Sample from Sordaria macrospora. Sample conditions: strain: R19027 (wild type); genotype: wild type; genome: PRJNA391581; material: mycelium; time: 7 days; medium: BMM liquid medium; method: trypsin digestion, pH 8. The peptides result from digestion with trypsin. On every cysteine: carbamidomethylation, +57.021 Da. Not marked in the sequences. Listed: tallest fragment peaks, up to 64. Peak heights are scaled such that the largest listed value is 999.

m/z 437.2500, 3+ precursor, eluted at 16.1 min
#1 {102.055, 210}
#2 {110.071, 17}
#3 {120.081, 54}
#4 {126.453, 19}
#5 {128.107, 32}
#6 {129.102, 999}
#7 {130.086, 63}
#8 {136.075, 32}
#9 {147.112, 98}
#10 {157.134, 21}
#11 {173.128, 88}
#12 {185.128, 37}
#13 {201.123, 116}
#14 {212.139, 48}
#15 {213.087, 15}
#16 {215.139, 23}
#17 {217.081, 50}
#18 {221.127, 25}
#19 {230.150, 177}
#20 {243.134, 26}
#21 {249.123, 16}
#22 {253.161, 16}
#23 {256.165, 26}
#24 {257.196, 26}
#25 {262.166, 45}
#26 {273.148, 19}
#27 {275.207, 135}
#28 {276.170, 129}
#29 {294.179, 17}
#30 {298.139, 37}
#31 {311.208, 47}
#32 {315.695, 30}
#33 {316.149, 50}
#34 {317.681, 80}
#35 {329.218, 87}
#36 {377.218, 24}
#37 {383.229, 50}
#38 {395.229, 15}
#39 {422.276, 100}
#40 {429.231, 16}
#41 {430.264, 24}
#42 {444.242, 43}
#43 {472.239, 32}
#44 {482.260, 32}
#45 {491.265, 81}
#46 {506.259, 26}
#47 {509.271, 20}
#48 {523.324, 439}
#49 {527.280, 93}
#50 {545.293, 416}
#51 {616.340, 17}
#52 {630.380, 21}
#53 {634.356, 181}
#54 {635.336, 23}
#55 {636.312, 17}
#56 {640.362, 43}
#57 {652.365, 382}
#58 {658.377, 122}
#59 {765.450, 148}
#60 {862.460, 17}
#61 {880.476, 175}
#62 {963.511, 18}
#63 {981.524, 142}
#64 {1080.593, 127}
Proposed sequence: TKVTDIETFKK (confidence 99%)
Formula: C59H100N14O19; Error: -0.6 ppm; Share of listed intensity explained: 94%; Backbone bonds with an ion: 9 of 10; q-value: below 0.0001; Taxon: Sordaria macrospora; Observed mass: 1308.728 Da
Peak identities: 102.055 -> imm. E | 120.081 -> imm. F | 129.102 -> y1-H2O | 130.086 -> y1-NH3 | 147.112 -> y1 | 173.128 -> VT-CO internal | 201.123 -> VT internal | 212.139 -> b2-H2O | 215.139 -> IE-CO internal | 217.081 -> TD internal | 221.127 -> TF-CO internal | 230.150 -> b2 | 243.134 -> IE internal | 249.123 -> TF internal | 253.161 -> y4-H2O++ | 257.196 -> y2-H2O | 262.166 -> y4++ | 273.148 -> b5++ | 275.207 -> y2 | 276.170 -> FK internal | 298.139 -> VTD-H2O internal | 311.208 -> b3-H2O | 316.149 -> VTD internal | 317.681 -> y5-H2O++ | 329.218 -> b3 | 377.218 -> TFK internal | 383.229 -> y6++ | 422.276 -> y3 | 429.231 -> VTDI internal | 430.264 -> b4 | 444.242 -> KVTD internal | 482.260 -> y8-H2O++ | 491.265 -> y8++ | 506.259 -> ETFK internal | 509.271 -> b9-H2O++ | 523.324 -> y4 | 527.280 -> b5-H2O | 545.293 -> b5 | 630.380 -> a6 | 634.356 -> y5-H2O | 635.336 -> y5-NH3 | 640.362 -> b6-H2O | 652.365 -> y5 | 658.377 -> b6 | 765.450 -> y6 | 862.460 -> y7-H2O | 880.476 -> y7 | 963.511 -> y8-H2O | 981.524 -> y8 | 1080.593 -> y9